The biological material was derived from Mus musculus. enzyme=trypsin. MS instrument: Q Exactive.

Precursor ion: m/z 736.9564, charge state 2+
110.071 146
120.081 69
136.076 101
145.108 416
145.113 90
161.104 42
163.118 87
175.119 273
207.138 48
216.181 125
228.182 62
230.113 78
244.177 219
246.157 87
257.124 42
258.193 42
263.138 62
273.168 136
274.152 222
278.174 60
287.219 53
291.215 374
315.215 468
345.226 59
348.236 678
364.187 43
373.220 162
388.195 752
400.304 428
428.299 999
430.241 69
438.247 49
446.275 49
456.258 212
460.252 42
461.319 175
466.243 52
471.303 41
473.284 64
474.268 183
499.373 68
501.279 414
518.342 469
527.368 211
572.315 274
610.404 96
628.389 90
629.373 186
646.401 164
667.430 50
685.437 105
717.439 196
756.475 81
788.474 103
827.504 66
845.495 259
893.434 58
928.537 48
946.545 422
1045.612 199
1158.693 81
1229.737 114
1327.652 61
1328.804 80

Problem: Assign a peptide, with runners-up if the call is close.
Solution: {"[+144.1021]-VALVTGAAQGIGK[+144.1021]": "99%"}

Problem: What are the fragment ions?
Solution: 291.215 y1; 348.236 y2; 461.319 y3; 518.342 y4; 646.401 y5; 717.439 y6; 788.474 y7; 845.495 y8; 946.545 y9; 1045.612 y10; 1158.693 y11; 1229.737 y12; 244.177 b1; 315.215 b2; 428.299 b3; 527.368 b4; 685.437 b6; 756.475 b7; 827.504 b8; 629.373 y5-NH3; 928.537 y9-H2O; 610.404 b5-H2O; 667.430 b6-H2O; 216.181 a1; 287.219 a2; 400.304 a3; 499.373 a4; 230.113 internal TGA; 257.124 internal AQG; 145.108 tag ion

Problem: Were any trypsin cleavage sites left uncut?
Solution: None were missed.

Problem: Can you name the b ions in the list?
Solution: b1, b2, b3, b4, b6, b7 and b8.